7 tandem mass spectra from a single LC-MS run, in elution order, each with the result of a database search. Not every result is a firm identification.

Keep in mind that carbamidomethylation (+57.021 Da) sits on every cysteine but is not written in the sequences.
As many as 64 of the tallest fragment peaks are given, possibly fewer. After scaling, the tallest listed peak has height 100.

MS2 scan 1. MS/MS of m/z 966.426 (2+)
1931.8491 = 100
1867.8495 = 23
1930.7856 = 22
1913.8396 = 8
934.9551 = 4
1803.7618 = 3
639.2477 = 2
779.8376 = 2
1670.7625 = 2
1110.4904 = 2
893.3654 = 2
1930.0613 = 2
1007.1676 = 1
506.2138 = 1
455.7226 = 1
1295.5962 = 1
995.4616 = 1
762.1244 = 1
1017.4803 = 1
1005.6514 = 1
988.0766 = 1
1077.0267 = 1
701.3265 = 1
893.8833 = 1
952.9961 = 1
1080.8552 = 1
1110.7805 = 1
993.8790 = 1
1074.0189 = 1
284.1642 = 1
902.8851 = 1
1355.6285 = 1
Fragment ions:
y8	995.4616
y9 +D	1110.4904
y11 +GK	1295.5962
y14 +IMM	1670.7625
b5	506.2138
b16^2	893.3654
y6-18	701.3265
p	1931.8491
Peptide: GGM[Oxidation]IMMGKDFENTYGHK 70%; GGMIM[Oxidation]MGKDFENTYGHK 15%
Protein: Serine hydroxymethyltransferase (glyA, A0A3M7TFI4)

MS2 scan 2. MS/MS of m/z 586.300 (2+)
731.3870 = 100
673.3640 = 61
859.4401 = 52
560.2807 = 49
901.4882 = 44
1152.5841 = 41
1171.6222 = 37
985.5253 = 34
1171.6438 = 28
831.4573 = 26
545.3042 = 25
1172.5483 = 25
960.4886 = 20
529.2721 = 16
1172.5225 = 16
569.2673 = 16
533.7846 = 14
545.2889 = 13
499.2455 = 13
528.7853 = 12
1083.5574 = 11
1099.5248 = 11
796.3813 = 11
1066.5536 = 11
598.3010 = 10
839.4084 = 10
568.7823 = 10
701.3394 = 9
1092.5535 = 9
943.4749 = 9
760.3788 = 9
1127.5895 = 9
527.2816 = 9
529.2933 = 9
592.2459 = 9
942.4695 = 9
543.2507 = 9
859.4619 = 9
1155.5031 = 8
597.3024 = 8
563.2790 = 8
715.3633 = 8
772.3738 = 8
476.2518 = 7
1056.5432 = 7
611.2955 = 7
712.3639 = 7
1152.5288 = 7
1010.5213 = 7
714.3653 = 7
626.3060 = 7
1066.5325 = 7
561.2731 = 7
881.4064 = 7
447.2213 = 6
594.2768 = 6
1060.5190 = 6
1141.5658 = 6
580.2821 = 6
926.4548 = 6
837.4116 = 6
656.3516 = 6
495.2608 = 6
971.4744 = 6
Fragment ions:
y5	560.2807
y6 +I	673.3640
y7 +W	859.4401
y8 +T	960.4886
y9^2 +P	529.2721
y5-17	543.2507
y8-18	942.4695
y8-17	943.4749
Peptide: NPTWIAEANR 99%
Formula: C51H78N16O16
Intensity explained: 23%

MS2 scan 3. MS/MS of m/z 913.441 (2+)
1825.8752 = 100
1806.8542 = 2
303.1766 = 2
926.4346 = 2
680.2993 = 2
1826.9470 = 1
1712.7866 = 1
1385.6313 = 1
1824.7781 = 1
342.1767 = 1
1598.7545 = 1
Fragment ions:
y2 +QR	303.1766
y5 +FDD	680.2993
y7 +FV	926.4346
y11	1385.6313
y13 +NV	1598.7545
y14 +N	1712.7866
b3 +LNN	342.1767
p	1825.8752
Peptide: LNNVDESKFVFDDQR 90%
Formula: C79H120N22O28
Intensity explained: 96%

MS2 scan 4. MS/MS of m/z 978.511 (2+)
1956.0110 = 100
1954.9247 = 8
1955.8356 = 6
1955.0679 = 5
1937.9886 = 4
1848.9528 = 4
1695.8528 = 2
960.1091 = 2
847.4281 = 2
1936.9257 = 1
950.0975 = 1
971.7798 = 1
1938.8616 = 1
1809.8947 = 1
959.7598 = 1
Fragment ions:
y15	1695.8528
b16	1809.8947
p	1956.0110
Peptide: LFNVYNKTENVASSELK 60%

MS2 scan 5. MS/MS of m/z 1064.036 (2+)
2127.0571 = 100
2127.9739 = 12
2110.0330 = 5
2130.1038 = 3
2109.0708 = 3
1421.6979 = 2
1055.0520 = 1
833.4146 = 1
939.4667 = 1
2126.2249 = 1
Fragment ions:
y8	939.4667
b7	833.4146
p	2127.0571
Peptide: NLSFKENQQVLDFCGVTK 60%

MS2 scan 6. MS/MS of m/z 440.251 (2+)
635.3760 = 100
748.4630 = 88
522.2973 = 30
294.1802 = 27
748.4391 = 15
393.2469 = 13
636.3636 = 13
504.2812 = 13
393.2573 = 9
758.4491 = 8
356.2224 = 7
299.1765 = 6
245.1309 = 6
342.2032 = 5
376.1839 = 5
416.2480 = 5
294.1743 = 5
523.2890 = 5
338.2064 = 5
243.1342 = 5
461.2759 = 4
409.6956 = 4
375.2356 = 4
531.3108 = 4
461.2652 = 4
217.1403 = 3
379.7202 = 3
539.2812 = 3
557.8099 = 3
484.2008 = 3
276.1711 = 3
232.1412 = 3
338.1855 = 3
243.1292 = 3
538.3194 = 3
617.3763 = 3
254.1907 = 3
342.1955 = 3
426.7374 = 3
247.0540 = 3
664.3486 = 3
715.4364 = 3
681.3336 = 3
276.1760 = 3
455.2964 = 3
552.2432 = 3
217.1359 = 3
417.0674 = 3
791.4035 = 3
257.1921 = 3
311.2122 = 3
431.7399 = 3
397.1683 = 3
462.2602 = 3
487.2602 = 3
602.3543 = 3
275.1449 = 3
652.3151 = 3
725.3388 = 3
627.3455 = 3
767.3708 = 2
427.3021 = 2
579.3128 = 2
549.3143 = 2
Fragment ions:
y2 +FK	294.1802
y3 +V	393.2469
y4 +E	522.2973
y5 +I	635.3760
y6 +L	748.4630
b2 +ML	245.1309
b4 +IE	487.2602
y2-18	276.1711
y4-18	504.2812
y5-18	617.3763
a2	217.1359
p-17^2	431.7399
IE internal	243.1342
IEV internal	342.2032
EVF internal	376.1839
Peptide: MLIEVFK 90%
Formula: C42H70N8O10S
Intensity explained: 61%
Protein: Aspartate 1-decarboxylase (panD, A0A3M7THE7)

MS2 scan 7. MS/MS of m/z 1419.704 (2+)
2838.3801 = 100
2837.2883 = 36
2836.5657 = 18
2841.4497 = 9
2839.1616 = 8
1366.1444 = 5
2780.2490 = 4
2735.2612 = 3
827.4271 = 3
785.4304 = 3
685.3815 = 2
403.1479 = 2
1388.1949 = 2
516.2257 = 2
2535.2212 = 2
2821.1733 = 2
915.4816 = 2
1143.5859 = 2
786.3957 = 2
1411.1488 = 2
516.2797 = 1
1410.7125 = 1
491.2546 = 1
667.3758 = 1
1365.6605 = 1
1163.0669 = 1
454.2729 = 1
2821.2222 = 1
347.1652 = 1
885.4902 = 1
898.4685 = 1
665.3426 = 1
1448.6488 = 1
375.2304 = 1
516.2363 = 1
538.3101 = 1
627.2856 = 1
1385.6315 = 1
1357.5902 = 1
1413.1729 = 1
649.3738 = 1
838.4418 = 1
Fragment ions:
y3 +EVK	375.2304
b8	685.3815
b10 +TE	915.4816
b12 +ID	1143.5859
b8-18	667.3758
p-18^2	1410.7125
p	2838.3801
Peptide: GAGSIVTVTEIDPICALQAAM[Oxidation]EGYEVK 60%

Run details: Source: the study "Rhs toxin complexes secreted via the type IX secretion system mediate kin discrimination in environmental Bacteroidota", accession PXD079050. Sample from Chryseobacterium nematophagum. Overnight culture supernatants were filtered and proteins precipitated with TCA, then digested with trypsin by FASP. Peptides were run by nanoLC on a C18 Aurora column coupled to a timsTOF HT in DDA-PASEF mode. Conditions of this sample: material: culture supernatant (secreted proteins); time: overnight culture; extract: TCA precipitation. Enzyme: trypsin. MS instrument: timsTOF HT.